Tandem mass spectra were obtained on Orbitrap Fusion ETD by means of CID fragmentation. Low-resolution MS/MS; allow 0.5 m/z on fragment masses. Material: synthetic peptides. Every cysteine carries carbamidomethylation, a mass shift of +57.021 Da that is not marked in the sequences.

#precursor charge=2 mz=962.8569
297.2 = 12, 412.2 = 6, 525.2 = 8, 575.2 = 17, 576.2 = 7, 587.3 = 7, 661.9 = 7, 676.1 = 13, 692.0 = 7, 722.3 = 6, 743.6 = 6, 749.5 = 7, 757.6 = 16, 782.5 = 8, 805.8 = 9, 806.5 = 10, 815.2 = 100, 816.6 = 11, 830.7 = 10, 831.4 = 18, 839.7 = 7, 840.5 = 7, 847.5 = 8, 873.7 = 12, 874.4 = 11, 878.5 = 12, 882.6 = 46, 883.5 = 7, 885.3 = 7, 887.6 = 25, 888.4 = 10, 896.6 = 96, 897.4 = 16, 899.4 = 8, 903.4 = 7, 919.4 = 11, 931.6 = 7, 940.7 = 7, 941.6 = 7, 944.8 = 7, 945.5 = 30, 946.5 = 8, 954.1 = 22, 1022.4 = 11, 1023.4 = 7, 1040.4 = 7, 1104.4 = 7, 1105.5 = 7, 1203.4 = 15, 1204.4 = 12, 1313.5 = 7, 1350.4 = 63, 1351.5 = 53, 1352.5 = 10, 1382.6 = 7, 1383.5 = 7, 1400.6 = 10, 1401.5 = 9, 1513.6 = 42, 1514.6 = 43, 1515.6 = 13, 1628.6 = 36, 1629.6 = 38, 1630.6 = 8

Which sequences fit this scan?
MDYDSYQHYFYDYD (prob. 0.99)

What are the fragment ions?
m/z 297.2: y2
m/z 412.2: y3
m/z 525.2: b4
m/z 575.2: y4
m/z 576.2: y4 13C
m/z 676.1: b10^2
m/z 722.3: y5
m/z 815.2: b12^2
m/z 839.7: y12^2
m/z 896.6: b13^2
m/z 903.4: b7
m/z 954.1: p-H2O^2
m/z 1022.4: y7
m/z 1040.4: b8
m/z 1203.4: b9
m/z 1204.4: b9 13C
m/z 1313.5: y9
m/z 1350.4: b10
m/z 1351.5: b10 13C
m/z 1382.6: y10-H2O
m/z 1400.6: y10
m/z 1401.5: y10 13C
m/z 1513.6: b11
m/z 1514.6: b11 13C
m/z 1515.6: y11
m/z 1628.6: b12
m/z 1629.6: b12 13C

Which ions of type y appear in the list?
y2, y3, y4, y5, y7, y9, y10, y11 and y12.

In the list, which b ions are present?
b4, b7, b8, b9, b10, b11, b12 and b13.